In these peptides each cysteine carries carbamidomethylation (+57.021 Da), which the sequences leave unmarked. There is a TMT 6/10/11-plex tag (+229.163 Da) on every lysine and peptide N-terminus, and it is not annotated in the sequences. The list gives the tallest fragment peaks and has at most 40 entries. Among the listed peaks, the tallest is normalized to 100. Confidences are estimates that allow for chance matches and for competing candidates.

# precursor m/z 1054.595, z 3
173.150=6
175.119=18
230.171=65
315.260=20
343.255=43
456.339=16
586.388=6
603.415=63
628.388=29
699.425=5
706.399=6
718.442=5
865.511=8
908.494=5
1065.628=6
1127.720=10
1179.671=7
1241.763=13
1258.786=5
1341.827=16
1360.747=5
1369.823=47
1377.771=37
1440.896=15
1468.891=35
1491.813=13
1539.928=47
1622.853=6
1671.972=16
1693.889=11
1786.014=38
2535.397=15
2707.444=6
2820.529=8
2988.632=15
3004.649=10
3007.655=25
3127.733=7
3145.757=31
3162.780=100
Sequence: LIGDAAKNQVAMNPTNTVFDAKR 99%
Mods: only the fixed ones
Theoretical neutral mass: 3160.7635 Da
Matched intensity: 65%
Backbone bonds with an ion: 17 of 22
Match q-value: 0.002
Source protein: Heat shock cognate 71 kDa protein (HSPA8, P11142)
Species: Homo sapiens
Fragment matches:
y1 175.119
intact tag 230.171
a1 315.260
b1 343.255
b2 456.339
y3-NH3 586.388
y3 603.415
b4 628.388
b5 699.425
y4 718.442
y5 865.511
y7 1065.628
b7 1127.720
y8 1179.671
b8 1241.763
a9 1341.827
y10-NH3 1360.747
b9 1369.823
y10 1377.771
a10 1440.896
b10 1468.891
y11 1491.813
b11 1539.928
y12 1622.853
y13 1693.889

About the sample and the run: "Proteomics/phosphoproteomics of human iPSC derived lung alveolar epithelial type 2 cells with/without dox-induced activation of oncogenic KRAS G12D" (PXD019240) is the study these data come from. Sample origin: Homo sapiens. Conditions of this sample: strain: iPSC line with NKX2-1 GFP and SFTPC tdTomato reporters; material: iPSC-derived alveolar epithelial type 2 cells; genotype: doxycycline-inducible KRAS G12D in AAVS1; extract: whole proteome; tmt mix: doxycycline vs vehicle. Enzyme: trypsin. Instrument used: Q Exactive HF-X. Multiply charged fragments may be listed at their singly charged m/z, since the data were charge-deconvoluted.